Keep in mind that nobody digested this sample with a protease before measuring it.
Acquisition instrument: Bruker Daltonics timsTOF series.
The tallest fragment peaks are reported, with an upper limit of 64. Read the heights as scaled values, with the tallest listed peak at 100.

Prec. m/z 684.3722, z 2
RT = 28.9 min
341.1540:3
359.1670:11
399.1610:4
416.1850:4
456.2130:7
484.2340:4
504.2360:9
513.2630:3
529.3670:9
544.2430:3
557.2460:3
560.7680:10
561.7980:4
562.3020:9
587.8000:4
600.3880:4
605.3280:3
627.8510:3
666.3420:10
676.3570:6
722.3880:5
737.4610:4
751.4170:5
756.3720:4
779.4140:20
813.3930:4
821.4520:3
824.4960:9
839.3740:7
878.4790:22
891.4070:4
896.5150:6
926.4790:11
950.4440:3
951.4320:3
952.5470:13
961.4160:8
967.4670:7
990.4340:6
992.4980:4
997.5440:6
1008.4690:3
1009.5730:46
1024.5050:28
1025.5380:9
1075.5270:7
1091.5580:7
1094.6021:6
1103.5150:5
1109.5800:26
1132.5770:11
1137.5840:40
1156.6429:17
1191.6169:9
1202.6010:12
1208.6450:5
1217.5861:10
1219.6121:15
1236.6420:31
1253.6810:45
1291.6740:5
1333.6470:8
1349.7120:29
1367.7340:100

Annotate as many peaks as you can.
[(341.15, "b3-18"), (359.17, "b3"), (399.16, "b4-17"), (416.19, "b4"), (484.23, "b10(2+)"), (504.24, "b11-17(2+)"), (529.37, "y5"), (544.24, "b6"), (560.77, "b12-17(2+)"), (600.39, "y6"), (737.46, "y7"), (824.50, "y8"), (839.37, "b9"), (878.48, "y9-17"), (950.44, "b10-17"), (951.43, "b10-17 13C"), (952.55, "y10"), (967.47, "b10"), (1009.57, "y11"), (1024.51, "b11"), (1109.58, "a12"), (1137.58, "b12"), (1156.64, "y12"), (1208.65, "a13"), (1219.61, "b13-17"), (1236.64, "b13"), (1253.68, "y13"), (1367.73, "precursor")]

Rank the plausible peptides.
NPFGGASHAKGIVL
Assignment confidence: confident, 99%

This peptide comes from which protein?
Small ribosomal subunit protein uS12 (RPS23, P62266), residues 39 to 52.

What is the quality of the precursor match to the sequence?
Calculated m/z 684.3751 implies an error of -4.3 ppm.

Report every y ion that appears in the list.
y5, y6, y7, y8, y10, y11, y12 and y13.